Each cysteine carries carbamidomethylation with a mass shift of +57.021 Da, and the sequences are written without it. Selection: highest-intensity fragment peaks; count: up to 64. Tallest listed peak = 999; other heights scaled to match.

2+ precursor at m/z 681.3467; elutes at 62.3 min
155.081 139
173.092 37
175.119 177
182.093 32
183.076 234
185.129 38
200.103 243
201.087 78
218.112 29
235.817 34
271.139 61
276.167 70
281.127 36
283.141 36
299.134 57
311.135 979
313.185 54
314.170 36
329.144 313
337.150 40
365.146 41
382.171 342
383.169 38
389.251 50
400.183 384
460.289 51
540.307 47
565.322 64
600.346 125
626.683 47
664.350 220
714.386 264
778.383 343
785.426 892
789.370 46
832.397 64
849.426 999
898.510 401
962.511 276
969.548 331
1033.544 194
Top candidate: EAQAIANGM[+15.9949]ALTR
Est. probability: 99%
Close rivals: nothing close
Chemical formula: C55H96N18O20S
Precursor mass error: +1.4 ppm
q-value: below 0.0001
Protein match: Cytosol aminopeptidase (pepA, O68822)
Residues whose order the peaks leave open: E1-A2, G8-M9
What each peak is: {"849.426": "y8", "311.135": "b3-18", "785.426": "y8-64", "898.510": "y9-64", "400.183": "b4", "778.383": "y7", "382.171": "b4-18", "969.548": "y10-64", "329.144": "b3", "962.511": "y9", "714.386": "y7-64", "200.103": "int. AQ", "183.076": "b2-18", "664.350": "y6", "1033.544": "y10", "175.119": "y1", "600.346": "y6-64", "201.087": "b2", "276.167": "y2", "832.397": "y8-17", "271.139": "int. AQA", "313.185": "int. QAI", "460.289": "y4", "389.251": "y3", "185.129": "int. AI", "173.092": "a2"}

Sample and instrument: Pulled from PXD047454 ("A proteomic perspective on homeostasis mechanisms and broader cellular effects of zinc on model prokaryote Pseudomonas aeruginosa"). Biological source: Pseudomonas aeruginosa PAO1. Sample details: material: cells; medium: M9 minimal medium; time: 16 h (mid-log phase). The enzyme used for digestion was trypsin. Instrument for these spectra: Q Exactive.